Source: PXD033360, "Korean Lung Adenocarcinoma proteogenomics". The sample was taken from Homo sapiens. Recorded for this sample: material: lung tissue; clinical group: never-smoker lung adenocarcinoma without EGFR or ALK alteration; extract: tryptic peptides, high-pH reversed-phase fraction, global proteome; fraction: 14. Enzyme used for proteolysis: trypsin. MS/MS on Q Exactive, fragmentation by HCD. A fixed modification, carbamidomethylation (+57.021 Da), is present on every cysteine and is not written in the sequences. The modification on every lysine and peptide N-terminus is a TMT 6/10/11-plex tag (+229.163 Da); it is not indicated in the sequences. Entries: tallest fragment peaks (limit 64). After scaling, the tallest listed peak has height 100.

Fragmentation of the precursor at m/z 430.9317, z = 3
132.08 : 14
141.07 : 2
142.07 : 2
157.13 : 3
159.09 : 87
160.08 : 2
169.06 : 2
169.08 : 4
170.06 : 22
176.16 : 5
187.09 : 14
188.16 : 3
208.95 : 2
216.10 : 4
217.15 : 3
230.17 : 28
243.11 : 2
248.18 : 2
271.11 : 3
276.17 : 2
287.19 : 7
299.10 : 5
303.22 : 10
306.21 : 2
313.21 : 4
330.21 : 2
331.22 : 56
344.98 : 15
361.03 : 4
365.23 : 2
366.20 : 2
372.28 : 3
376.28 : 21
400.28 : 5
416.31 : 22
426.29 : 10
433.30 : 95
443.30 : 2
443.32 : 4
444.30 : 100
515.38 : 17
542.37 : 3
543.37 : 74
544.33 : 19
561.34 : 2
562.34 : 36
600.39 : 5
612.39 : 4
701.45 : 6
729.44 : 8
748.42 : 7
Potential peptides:
* TIVWEGK, 0.99
Mods: only the fixed ones
Monoisotopic mass: 1289.7749 Da
Backbone bonds with an ion: 6 of 6
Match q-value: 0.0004
From protein: GDP-mannose 4,6 dehydratase (GMDS, O60547)
Taxon: Homo sapiens
Fragment annotation: 376.28 (y1), 433.30 (y2), 217.15 (y2++), 562.34 (y3), 748.42 (y4), 331.22 (b1), 444.30 (b2), 543.37 (b3), 729.44 (b4), 544.33 (y3-H2O), 366.20 (y4-NH3++), 426.29 (b2-H2O), 303.22 (a1), 416.31 (a2), 515.38 (a3), 701.45 (a4), 159.09 (immonium W), 230.17 (cleaved tag)